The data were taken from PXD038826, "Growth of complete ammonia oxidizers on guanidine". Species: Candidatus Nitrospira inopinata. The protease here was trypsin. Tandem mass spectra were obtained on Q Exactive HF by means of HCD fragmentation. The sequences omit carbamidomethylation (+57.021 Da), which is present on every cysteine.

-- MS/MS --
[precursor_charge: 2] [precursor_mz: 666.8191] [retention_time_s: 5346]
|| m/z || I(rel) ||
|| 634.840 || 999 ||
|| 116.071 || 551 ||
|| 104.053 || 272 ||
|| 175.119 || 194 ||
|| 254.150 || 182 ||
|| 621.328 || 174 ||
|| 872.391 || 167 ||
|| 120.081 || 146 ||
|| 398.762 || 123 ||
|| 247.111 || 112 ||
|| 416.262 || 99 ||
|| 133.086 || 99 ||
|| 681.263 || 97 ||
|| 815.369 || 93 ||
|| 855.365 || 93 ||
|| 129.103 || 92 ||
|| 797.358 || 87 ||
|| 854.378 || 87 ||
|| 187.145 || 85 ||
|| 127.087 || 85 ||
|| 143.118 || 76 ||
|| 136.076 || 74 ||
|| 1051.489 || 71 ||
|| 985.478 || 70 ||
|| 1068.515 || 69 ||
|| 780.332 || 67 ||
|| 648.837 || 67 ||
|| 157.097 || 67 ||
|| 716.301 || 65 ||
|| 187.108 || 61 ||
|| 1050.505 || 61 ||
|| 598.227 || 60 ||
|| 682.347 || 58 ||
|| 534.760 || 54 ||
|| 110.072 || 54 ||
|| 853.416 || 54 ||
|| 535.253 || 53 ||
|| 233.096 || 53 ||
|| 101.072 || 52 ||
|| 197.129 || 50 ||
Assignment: QHGYETVGITMP
Match probability: 99%
PTMs: none
Elemental formula: C58H89N15O19S
Precursor mass error: +4.2 ppm
Matched intensity: 40%
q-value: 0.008
From protein: EfeO-type cupredoxin-like domain-containing protein (NITINOP_0638, A0A0S4KQI3)
Location: 52-63
Measured neutral mass: 1331.624 Da
Termini: one end was not made by the enzyme
Residues the ladder does not order: Q1-T6
Peak identities:
a1	101.072
M immonium	104.053
H immonium	110.072
y1	116.071
Y immonium	136.076
y2	247.111
b10-H2O++	534.760
b10-NH3++	535.253
b5-NH3	598.227
b6	716.301
b7-H2O	797.358
b7	815.369
b8-H2O	854.378
b8-NH3	855.365
b8	872.391
b9	985.478
b10-H2O	1068.515